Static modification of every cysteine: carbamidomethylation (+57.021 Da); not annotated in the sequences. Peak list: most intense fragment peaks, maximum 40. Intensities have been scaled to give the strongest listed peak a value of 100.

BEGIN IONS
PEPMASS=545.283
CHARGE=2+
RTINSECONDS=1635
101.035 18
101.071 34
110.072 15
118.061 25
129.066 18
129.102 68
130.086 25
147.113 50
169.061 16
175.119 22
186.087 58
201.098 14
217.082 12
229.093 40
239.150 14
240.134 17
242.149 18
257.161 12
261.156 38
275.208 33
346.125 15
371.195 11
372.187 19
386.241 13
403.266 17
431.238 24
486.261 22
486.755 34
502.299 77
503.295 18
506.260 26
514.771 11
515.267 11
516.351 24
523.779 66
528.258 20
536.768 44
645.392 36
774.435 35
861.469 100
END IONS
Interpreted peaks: y7 (861.469) | y1-18 (129.102) | y1 (147.113) | prec-17^2+ (536.768) | b2 (229.093) | y5 (645.392) | y6 (774.435) | y8-17^2+ (486.755) | imm Q (101.071) | y2 (275.208) | y1-17 (130.086) | y7^2+ (431.238) | y4 (516.351) | y8-18^2+ (486.261) | b1 (101.035) | int. IQ (242.149) | y3 (403.266) | int. SEE (346.125) | a2 (201.098) | y3-17 (386.241) | int. QK (257.161) | int. SE (217.082) | int. EIQ (371.195)
Sequences that fit:
  [+43.0058]-GQSEEIQKK	high
Calculated mass: 1088.5462 Da; Intensity explained: 60%; Cleavages seen: 8 of 8; Protein match: Large ribosomal subunit protein eL24 (RPL24, P83731); Organism: Homo sapiens; Neutral mass: 1088.551 Da

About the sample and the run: Species sampled: Homo sapiens. Conditions of this sample: material: cell line; strain: SNU119. Proteolysis was carried out with trypsin. Fragmentation was done with HCD.